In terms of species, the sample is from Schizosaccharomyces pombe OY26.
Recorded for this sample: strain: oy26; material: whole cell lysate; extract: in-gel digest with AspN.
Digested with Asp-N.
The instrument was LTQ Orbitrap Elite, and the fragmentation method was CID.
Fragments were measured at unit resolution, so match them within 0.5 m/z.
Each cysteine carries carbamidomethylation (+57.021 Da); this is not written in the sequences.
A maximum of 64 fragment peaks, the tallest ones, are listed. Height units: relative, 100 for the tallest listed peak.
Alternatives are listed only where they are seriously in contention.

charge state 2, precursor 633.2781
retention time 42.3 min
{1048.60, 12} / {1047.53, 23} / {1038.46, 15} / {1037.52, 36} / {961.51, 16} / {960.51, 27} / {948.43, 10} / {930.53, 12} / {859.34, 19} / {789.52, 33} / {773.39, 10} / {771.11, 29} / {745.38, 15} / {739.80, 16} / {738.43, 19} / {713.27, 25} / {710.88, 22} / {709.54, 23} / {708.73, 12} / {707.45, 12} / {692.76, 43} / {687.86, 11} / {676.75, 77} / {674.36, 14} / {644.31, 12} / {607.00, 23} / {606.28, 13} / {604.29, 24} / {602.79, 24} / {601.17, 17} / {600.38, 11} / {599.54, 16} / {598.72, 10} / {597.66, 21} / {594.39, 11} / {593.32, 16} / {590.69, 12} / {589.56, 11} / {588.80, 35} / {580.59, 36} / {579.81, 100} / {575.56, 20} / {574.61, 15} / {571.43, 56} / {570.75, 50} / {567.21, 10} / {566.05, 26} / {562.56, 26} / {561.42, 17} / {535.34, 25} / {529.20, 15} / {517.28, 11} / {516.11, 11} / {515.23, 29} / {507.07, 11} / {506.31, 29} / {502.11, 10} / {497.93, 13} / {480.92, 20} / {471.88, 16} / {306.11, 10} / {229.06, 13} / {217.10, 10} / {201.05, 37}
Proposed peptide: DIGKDDTNTSEA
Confidence in the match: 99%
Mass error: -0.2 ppm | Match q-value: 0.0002 | Source protein: tRNA (guanine(9)-N1)-methyltransferase (trm10, O14214) | Location: 8-19 | Protein's organism: Schizosaccharomyces pombe | Residues whose order the peaks leave open: D1-I2, G3-D5
Fragment matches: a2 at 201.05; b2 at 229.06; y3 at 306.11; b5 at 529.20; b11++ at 588.80; y6-H2O at 604.29; b6 at 644.31; b7 at 745.38; b8 at 859.34; b9 at 960.51; b9 isotope at 961.51; y10 at 1037.52; y10 isotope at 1038.46; b10 at 1047.53; b10 isotope at 1048.60